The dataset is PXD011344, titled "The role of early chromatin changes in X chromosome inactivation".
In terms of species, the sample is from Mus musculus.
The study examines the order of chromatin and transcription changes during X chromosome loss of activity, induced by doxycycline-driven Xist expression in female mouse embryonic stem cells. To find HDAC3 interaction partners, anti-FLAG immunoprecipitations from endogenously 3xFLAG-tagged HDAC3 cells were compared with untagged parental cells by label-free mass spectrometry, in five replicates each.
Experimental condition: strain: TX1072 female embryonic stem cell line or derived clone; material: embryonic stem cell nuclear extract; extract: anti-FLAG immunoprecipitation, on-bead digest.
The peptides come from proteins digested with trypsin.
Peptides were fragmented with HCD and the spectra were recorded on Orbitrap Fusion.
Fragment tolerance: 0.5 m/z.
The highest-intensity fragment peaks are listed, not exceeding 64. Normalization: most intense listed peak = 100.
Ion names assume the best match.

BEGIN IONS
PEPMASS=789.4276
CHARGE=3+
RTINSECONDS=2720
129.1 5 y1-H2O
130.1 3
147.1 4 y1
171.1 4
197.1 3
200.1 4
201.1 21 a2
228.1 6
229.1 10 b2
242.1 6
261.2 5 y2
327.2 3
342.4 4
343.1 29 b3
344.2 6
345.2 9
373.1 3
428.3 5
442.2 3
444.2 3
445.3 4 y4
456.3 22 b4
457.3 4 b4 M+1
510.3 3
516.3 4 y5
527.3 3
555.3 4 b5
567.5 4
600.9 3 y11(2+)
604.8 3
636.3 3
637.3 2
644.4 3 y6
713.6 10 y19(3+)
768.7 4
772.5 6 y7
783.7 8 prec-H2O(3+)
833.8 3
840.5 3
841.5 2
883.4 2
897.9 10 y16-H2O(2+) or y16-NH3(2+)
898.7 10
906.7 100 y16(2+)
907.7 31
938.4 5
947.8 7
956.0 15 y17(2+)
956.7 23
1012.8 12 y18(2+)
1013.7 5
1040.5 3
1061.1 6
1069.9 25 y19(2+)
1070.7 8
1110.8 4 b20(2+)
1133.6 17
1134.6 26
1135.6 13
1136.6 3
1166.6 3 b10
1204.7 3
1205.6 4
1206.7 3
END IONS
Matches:
1) DINLVPTRQEVEAEKQAALNK - confident, 99%
Modifications: none; Chemical formula: C101H172N30O35; Precursor error: +0.4 ppm; Explained intensity: 55%; Protein: Pleckstrin homology domain-containing family A member 6 (Plekha6, Q7TQG1); Protein's organism: Mus musculus